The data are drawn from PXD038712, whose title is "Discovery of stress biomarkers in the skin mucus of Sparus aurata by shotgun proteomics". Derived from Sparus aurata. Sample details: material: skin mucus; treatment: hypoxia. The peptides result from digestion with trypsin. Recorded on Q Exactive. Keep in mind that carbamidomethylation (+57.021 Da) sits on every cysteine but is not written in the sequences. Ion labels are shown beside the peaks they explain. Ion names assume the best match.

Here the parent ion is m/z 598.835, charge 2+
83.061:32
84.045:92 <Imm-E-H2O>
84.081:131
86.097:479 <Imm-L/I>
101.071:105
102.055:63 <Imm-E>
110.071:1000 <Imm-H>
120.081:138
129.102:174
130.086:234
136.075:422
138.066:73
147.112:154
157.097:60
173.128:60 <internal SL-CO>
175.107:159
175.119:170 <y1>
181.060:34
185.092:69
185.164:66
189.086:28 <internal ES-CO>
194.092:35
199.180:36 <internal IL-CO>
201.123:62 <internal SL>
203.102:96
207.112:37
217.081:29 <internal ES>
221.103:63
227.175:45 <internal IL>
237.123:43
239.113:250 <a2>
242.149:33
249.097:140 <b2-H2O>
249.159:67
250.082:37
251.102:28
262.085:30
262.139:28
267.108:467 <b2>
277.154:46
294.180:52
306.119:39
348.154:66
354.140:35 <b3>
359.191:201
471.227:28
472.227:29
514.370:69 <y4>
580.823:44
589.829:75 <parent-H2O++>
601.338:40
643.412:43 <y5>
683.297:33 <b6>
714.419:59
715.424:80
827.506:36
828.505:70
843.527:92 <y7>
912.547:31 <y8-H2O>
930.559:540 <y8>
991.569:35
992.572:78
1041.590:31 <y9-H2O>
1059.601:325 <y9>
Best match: HESSLEILLR
Conf.: 99%
Modified residues: none
Calculated mass: 1195.6561 Da
Share of listed intensity explained: 56%
Cleavages seen: 6 of 9
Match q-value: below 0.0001
Organism: Sparus aurata
Neutral mass: 1195.655 Da
Order taken from the database: S4-L5